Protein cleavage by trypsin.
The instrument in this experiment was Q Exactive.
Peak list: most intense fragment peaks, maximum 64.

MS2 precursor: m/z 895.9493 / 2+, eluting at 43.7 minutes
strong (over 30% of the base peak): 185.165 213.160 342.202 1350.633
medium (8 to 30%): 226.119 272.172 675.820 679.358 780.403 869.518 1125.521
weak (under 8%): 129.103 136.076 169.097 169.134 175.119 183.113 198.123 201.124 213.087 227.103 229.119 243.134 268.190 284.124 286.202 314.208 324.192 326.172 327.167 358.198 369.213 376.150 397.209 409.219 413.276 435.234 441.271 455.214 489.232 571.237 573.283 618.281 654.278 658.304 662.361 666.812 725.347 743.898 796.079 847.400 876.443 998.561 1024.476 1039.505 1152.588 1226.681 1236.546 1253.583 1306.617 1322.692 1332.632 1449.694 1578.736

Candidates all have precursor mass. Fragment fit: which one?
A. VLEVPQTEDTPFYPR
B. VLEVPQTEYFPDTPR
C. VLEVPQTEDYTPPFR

Option A: VLEVPQTEDTPFYPR. Matched b and y ions per candidate: 16 for A, 13 for B and 13 for C.

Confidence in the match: 99%
Ions assigned:
- y1, 175.119
- y2, 272.172
- y3, 435.234
- y5, 679.358
- y6, 780.403
- y8, 1024.476
- y9, 1125.521
- y10, 1253.583
- y11, 1350.633
- y11(2+), 675.820
- y12, 1449.694
- y12(2+), 725.347
- y13, 1578.736
- b2, 213.160
- b3, 342.202
- b4, 441.271
- y10-17, 1236.546
- y11-18, 1332.632
- y11-18(2+), 666.812
- b3-18, 324.192
- a2, 185.165
- a3, 314.208
- a4, 413.276
- PQ-28 internal, 198.123
- EV-28 internal, 201.124
- PQ internal, 226.119
- EV internal, 229.119
- LE internal, 243.134
- EVP internal, 326.172
- PQT internal, 327.167
- PQTED internal, 571.237
- Y immonium, 136.076